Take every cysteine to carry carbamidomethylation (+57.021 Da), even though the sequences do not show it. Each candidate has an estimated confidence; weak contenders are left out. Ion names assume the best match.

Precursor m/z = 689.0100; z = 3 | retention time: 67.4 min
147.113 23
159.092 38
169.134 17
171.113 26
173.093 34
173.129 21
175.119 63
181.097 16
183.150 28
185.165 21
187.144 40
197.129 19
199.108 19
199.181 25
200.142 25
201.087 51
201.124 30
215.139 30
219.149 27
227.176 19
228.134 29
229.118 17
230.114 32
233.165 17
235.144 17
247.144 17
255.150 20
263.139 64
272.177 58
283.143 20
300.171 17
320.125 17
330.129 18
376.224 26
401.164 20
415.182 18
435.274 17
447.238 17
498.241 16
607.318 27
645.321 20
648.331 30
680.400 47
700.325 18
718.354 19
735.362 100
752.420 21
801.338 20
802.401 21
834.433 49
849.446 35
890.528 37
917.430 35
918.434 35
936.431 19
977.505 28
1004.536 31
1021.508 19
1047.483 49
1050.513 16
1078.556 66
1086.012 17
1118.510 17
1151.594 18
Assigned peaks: y1 +K = 147.113, y6 = 648.331, y7 +S = 735.362, y8 +V = 834.433, y10 +GL = 1004.536, y11 +F = 1151.594, b2 +AE = 201.087, b3 +E = 330.129, b4 +A = 401.164, b11 = 1118.510, a2 = 173.093, internal EAVD = 415.182
Best hit: AEEAVDDALFGLVSSNSNVK
Confidence in the match: 99%
Mods: none; Chemical formula: C88H141N23O34; Error: +3.4 ppm; Matched intensity: 22%; Observed mass: 2064.008 Da; Order taken from the database: A1-E2, V5-L9, S15-V19

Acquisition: enzyme=trypsin. Fragmentation = HCD.